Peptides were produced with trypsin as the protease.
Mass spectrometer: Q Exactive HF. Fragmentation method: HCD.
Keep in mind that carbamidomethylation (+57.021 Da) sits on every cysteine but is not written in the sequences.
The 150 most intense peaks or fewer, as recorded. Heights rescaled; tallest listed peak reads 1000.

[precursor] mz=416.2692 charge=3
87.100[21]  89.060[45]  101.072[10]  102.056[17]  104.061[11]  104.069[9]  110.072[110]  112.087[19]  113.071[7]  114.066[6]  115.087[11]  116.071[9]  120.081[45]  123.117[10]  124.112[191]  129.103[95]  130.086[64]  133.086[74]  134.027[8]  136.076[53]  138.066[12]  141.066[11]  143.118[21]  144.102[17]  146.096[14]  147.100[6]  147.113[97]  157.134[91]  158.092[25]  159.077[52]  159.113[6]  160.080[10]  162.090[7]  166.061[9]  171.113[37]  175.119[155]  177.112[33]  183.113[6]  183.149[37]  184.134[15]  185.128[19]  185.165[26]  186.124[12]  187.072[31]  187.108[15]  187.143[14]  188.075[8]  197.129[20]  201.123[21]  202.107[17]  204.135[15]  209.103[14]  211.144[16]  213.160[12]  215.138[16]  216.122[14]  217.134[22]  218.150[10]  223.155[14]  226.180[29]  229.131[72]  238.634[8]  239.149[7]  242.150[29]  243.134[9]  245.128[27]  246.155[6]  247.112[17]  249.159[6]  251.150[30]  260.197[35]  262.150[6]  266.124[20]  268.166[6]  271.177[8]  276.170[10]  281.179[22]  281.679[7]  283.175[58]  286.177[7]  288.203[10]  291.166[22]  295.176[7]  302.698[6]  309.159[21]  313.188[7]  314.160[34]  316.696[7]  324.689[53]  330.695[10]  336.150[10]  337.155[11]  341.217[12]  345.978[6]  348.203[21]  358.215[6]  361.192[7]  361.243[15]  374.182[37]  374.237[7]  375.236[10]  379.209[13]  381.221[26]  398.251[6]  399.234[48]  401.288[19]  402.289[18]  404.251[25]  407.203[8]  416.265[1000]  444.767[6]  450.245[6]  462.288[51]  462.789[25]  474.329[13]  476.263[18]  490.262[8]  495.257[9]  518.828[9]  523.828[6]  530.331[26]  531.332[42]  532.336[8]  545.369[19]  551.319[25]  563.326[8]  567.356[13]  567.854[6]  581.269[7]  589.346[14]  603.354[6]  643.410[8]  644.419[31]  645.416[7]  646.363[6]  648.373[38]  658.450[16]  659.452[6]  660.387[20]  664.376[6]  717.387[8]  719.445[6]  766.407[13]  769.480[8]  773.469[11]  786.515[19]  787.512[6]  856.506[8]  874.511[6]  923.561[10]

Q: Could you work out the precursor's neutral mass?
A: A neutral mass of 1245.786 Da follows from (m/z − 1.00728) × 3.

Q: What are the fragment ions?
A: immonium Q = 101.072; immonium H = 110.072; y(1)-H2O = 129.103; y(1)-NH3 = 130.086; y(1) = 147.113; a(2) = 183.149; b(2) = 211.144; y(2) = 260.197; b(5)^2 = 295.176; y(3) = 361.243; p^3 = 416.265; y(8)^2 = 462.288; y(8)^2 13C = 462.789; y(4) = 474.329; y(9)^2 = 518.828; y(5) = 545.369; y(10)^2 = 567.356; y(10)^2 13C = 567.854; b(5) = 589.346; y(6) = 658.450; y(6) 13C = 659.452; y(7)-NH3 = 769.480; b(7) = 773.469; y(7) = 786.515; y(7) 13C = 787.512; y(8) = 923.561

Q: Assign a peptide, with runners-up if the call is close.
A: IPLHQIALTIK
Match confidence: 99%
Runners-up: n/a

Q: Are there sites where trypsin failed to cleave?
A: Zero missed sites.